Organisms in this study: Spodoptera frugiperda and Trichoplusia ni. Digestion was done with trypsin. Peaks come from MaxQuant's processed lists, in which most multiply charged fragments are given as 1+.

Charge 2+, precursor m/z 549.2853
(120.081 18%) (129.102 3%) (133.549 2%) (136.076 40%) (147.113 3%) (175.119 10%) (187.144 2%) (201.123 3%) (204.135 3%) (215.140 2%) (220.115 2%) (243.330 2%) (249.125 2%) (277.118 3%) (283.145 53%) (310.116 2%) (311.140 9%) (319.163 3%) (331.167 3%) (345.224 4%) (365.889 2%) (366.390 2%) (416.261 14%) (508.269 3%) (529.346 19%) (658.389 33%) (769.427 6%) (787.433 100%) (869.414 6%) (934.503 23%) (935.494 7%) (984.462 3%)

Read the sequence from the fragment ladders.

Precursor m/z 549.2853 at 2+ works out to 1096.556 Da neutral mass.

From a start of water plus a proton (19.018), the y ions read from the C-terminal end:
y1 175.119: +156.101 = R
y3 345.224: +170.105 = tentatively A + V, or G + L/I, order unknown
y4 416.261: +71.037 = A
y5 529.346: +113.085 = L/I
y6 658.389: +129.043 = E
y7 787.433: +129.044 = E
y8 934.503: +147.070 = F
Final y -> MH+: 163.06 = Y

Sequence with mass gaps: YFEELA{170.105}R. Each L may be isoleucine.

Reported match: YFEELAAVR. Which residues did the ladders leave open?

170.105 Da is AV, whose residues add up to 170.106.
The whole peptide comes to 1096.555 Da, against 1096.556 measured.

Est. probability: 0.99
Peak identities:
  120.081 Imm-F
  136.076 Imm-Y
  175.119 y1
  249.125 FE-CO internal
  277.118 FE internal
  283.145 a2
  311.140 b2
  345.224 y3
  416.261 y4
  529.346 y5
  658.389 y6
  769.427 y7-H2O
  787.433 y7
  934.503 y8